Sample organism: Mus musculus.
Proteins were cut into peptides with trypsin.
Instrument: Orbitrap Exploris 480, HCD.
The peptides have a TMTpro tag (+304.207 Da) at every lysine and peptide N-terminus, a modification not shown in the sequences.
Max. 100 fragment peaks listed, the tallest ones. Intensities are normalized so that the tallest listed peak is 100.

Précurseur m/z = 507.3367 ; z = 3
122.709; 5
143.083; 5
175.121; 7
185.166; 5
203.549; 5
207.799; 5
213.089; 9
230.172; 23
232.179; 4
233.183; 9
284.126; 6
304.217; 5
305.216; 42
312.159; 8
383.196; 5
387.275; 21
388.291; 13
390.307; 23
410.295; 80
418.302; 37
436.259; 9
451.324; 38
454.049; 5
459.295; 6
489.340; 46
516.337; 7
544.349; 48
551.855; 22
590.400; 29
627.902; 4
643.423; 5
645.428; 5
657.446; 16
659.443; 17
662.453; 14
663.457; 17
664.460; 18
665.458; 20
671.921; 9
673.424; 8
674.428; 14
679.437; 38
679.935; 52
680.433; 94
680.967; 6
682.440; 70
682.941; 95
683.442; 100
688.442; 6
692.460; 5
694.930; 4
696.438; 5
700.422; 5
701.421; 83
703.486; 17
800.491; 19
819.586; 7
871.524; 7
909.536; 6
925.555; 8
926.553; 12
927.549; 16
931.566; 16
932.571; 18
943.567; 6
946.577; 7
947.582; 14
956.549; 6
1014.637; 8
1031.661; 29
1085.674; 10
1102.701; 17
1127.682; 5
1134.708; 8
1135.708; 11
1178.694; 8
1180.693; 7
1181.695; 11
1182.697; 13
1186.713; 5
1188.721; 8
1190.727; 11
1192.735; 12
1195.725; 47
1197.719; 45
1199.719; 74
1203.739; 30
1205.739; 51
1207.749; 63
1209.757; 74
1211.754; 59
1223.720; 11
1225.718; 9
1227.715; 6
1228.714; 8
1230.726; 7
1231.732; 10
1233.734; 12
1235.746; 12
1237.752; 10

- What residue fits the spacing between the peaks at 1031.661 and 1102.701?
  For a gap of 71.040, the match is alanine (A), with residue mass 71.037.

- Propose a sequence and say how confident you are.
  IAPDVLRK
Conf.: high, 98%
Other candidates: none close

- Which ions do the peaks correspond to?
  APD internal	284.126
y2++	304.217
cleaved tag	305.216
PDV internal	312.159
APDV internal	383.196
a1	390.307
y4++	410.295
b1	418.302
y1	451.324
y5-NH3++	459.295
b2	489.340
y6++	516.337
y7++	551.855
y2-NH3	590.400
a4	673.424
b4	701.421
y3-NH3	703.486
b5	800.491
y4	819.586
y6-NH3	1014.637
y6	1031.661
y7-NH3	1085.674
y7	1102.701

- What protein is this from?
  AP-3 complex subunit beta-1 (Ap3b1, Q9Z1T1), residues 514 to 521; the same sequence is also encoded elsewhere (other genes: 1).

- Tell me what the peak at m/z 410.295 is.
  Identity of m/z 410.295: y4++ - the last 4 residues (VLRK), charge 2+.